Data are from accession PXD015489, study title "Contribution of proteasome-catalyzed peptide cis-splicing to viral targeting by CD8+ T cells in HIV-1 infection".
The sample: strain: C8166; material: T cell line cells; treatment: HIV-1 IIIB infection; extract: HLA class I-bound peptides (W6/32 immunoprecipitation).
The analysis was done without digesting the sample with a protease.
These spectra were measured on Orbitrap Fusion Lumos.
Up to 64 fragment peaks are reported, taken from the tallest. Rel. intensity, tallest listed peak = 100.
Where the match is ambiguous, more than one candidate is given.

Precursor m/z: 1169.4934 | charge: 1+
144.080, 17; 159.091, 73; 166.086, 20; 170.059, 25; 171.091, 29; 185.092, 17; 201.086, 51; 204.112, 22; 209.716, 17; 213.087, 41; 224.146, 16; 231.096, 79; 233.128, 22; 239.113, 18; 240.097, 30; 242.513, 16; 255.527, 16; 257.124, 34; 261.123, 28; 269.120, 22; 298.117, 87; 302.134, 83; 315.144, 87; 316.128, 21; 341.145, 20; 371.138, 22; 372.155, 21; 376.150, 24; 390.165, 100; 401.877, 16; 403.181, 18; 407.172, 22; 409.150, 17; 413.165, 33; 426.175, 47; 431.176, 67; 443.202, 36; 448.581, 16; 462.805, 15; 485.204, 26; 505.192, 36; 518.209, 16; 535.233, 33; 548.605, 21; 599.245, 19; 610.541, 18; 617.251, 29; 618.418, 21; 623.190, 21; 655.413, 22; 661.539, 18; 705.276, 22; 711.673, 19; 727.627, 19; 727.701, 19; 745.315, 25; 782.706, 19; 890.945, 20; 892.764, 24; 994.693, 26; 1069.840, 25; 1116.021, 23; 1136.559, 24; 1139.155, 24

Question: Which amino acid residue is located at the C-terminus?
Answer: Phenylalanine [F].

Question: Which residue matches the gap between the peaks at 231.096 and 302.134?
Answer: The spacing comes out at 71.038. That corresponds to alanine (A), residue mass 71.037.

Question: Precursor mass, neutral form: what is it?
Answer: It is 1168.486 Da, since (m/z − 1.00728) × 1 gives that value.

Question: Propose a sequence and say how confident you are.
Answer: TEAEWQQMF
Conf.: high

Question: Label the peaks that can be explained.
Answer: 302.134 is b3+, 231.096 is b2+, 159.091 is Imm-W, 431.176 is b4+, 443.202 is internal WQQ, 413.165 is b4-H2O+, 535.233 is y4-H2O+, 617.251 is b5+, 745.315 is b6+, 407.172 is y3-H2O+, 166.086 is y1+, 599.245 is b5-H2O+, 403.181 is a4+